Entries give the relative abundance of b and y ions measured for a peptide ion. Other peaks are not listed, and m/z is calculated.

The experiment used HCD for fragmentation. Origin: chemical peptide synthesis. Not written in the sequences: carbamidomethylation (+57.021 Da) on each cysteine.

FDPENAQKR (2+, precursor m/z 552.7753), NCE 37
	175.119[15] <y1>
	263.103[9] <b2>
	303.214[4] <y2>
	308.680[4] <y5++>
	360.155[1] <b3>
	373.201[5] <y6++>
	421.728[100] <y7++>
	431.272[7] <y3>
	479.241[5] <y8++>
	489.198[1] <b4>
	502.310[14] <y4>
	616.353[58] <y5>
	674.278[1] <b6>
	745.395[42] <y6>
	842.448[56] <y7>
	957.475[2] <y8>

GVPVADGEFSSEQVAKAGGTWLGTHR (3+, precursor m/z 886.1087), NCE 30
	157.097[4] <b2>
	175.119[15] <y1>
	254.150[10] <b3>
	353.218[4] <b4>
	470.247[5] <y4>
	592.320[4] <y11++>
	627.839[4] <y12++>
	801.394[6] <b16++>
	849.440[13] <y16++>
	865.423[5] <b18++>
	892.956[19] <y17++>
	927.480[6] <y8>
	966.490[33] <y18++>
	984.501[31] <y9>
	1031.011[5] <y19++>
	1055.538[32] <y10>
	1059.522[46] <y20++>
	1117.035[43] <y21++>
	1152.554[100] <y22++>
	1183.633[7] <y11>
	1202.088[20] <y23++>
	1250.614[25] <y24++>
	1254.670[15] <y12>
	1353.739[5] <y13>

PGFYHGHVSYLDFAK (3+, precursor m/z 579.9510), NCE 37
	147.113[100] <y1>
	155.081[36] <b2>
	183.113[9] <y3++>
	218.150[32] <y2>
	302.150[17] <b3>
	365.218[35] <y3>
	398.680[34] <b7++>
	448.214[9] <b8++>
	465.213[5] <b4>
	480.245[19] <y4>
	491.730[20] <b9++>
	540.280[6] <y9++>
	568.790[6] <y10++>
	573.262[13] <b10++>
	593.329[14] <y5>
	602.272[14] <b5>
	637.320[10] <y11++>
	659.294[10] <b6>
	687.317[17] <b12++>
	718.852[7] <y12++>
	756.393[9] <y6>
	796.353[13] <b7>
	820.896[10] <y14++>
	843.425[32] <y7>
	895.421[10] <b8>
	942.493[12] <y8>
	982.453[5] <b9>
	1079.552[8] <y9>
	1136.573[10] <y10>
	1145.516[4] <b10>
	1273.632[5] <y11>

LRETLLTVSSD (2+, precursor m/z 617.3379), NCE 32
	134.045[20] <y1>
	221.077[100] <y2>
	270.192[4] <b2>
	307.187[1] <b5++>
	308.109[51] <y3>
	363.729[4] <b6++>
	399.235[3] <b3>
	407.177[7] <y4>
	414.253[19] <b7++>
	463.787[2] <b8++>
	500.283[6] <b4>
	507.303[8] <b9++>
	508.225[4] <y5>
	550.819[1] <b10++>
	613.367[29] <b5>
	621.309[1] <y6>
	726.451[67] <b6>
	827.499[79] <b7>
	926.567[63] <b8>
	1013.599[32] <b9>
	1100.631[1] <b10>

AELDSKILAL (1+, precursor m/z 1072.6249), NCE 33
	201.087[41] <b2>
	314.171[18] <b3>
	429.198[27] <b4>
	516.230[30] <b5>
	557.402[3] <y5>
	644.325[34] <b6>
	644.434[5] <y6>
	757.409[100] <b7>
	870.493[35] <b8>
	941.530[12] <b9>

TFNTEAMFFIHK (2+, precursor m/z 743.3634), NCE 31
	147.113[14] <y1>
	249.123[74] <b2>
	284.172[100] <y2>
	363.166[24] <b3>
	397.256[33] <y3>
	411.720[1] <y6++>
	447.239[1] <y7++>
	464.214[11] <b4>
	511.760[1] <y8++>
	544.324[37] <y4>
	562.284[5] <y9++>
	593.257[5] <b5>
	619.305[10] <y10++>
	664.294[4] <b6>
	691.393[39] <y5>
	692.840[3] <y11++>
	795.334[2] <b7>
	822.433[40] <y6>
	893.470[69] <y7>
	942.403[1] <b8>
	1022.513[44] <y8>
	1089.471[1] <b9>
	1123.560[40] <y9>
	1202.555[2] <b10>
	1237.603[55] <y10>
	1339.614[1] <b11>
	1384.672[1] <y11>

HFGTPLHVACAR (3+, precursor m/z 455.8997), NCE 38
	175.119[45] <y1>
	239.116[4] <y4++>
	246.156[7] <y2>
	285.135[36] <b2>
	342.156[5] <b3>
	357.179[41] <y6++>
	395.703[11] <b7++>
	406.187[12] <y3>
	413.721[4] <y7++>
	443.204[38] <b4>
	462.248[8] <y8++>
	477.224[99] <y4>
	540.257[3] <b5>
	576.292[100] <y5>
	653.341[33] <b6>
	713.351[53] <y6>
	826.435[14] <y7>
	923.488[15] <y8>

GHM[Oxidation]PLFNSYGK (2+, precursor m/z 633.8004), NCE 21
	147.113[1] <y1>
	195.088[59] <b2>
	204.134[6] <y2>
	342.123[74] <b3>
	367.198[2] <y3>
	536.760[10] <y9++>
	552.260[4] <b5>
	568.273[4] <y5>
	605.290[5] <y10++>
	699.328[2] <b6>
	715.341[4] <y6>
	828.425[1] <y7>
	925.478[100] <y8>
	1063.467[2] <b9>
	1072.513[49] <y9>
	1120.488[1] <b10>

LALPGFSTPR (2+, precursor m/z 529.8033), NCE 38
	175.119[4] <y1>
	185.128[56] <b2>
	272.172[7] <y2>
	298.213[2] <b3>
	304.164[1] <y5++>
	373.219[4] <y3>
	381.201[49] <y7++>
	395.265[1] <b4>
	437.743[1] <y8++>
	460.251[17] <y4>
	607.320[20] <y5>
	664.341[57] <y6>
	686.387[1] <b7>
	761.394[100] <y7>
	874.478[6] <y8>
	945.515[4] <y9>

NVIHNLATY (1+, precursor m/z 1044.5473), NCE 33
	214.119[36] <b2>
	283.129[3] <y2>
	327.203[19] <b3>
	354.166[2] <y3>
	464.262[74] <b4>
	578.305[100] <b5>
	691.389[63] <b6>
	718.352[42] <y6>
	762.426[36] <b7>
	831.436[7] <y7>
	863.473[8] <b8>

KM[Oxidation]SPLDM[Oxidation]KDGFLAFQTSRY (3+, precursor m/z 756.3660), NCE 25
	182.081[59] <y1>
	276.138[23] <b2>
	363.170[19] <b3>
	401.198[14] <y6++>
	425.214[8] <y3>
	482.236[6] <b8++>
	526.262[26] <y4>
	539.749[24] <b9++>
	573.307[11] <b5>
	641.794[26] <b11++>
	654.321[47] <y5>
	688.333[50] <b6>
	698.336[47] <b12++>
	733.855[44] <b13++>
	790.382[40] <y13++>
	801.389[73] <y6>
	807.389[23] <b14++>
	835.369[10] <b7>
	871.418[14] <b15++>
	872.426[100] <y7>
	952.964[31] <y16++>
	985.510[41] <y8>
	996.480[46] <y17++>
	1069.998[38] <y18++>
	1132.579[11] <y9>
	1189.600[19] <y10>
	1304.627[9] <y11>